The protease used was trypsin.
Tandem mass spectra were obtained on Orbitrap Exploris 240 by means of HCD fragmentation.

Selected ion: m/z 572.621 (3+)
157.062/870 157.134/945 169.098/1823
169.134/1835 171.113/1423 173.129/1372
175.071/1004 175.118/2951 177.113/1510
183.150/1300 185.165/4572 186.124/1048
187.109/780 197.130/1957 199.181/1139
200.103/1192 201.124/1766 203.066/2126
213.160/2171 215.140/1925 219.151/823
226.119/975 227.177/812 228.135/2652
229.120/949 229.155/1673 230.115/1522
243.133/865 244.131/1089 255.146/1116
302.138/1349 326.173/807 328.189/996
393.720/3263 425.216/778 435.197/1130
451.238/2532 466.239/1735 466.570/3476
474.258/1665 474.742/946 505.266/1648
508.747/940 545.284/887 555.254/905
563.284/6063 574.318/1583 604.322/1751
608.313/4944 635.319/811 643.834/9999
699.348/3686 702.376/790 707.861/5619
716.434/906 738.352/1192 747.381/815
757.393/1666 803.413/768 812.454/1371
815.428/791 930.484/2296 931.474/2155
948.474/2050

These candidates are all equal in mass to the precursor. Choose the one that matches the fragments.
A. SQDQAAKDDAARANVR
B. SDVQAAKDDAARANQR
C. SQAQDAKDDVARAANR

Choice B, SDVQAAKDDAARANQR.

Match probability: 99%
Matched peaks:
643.83: y12++
707.86: y13++
608.31: y11++
699.35: y13-NH3++
393.72: y7++
175.12: y1
451.24: y8++
203.07: b2
757.39: y14++
505.27: y14+++
302.14: b3
175.07: a2
508.75: y9++
635.32: y12-NH3++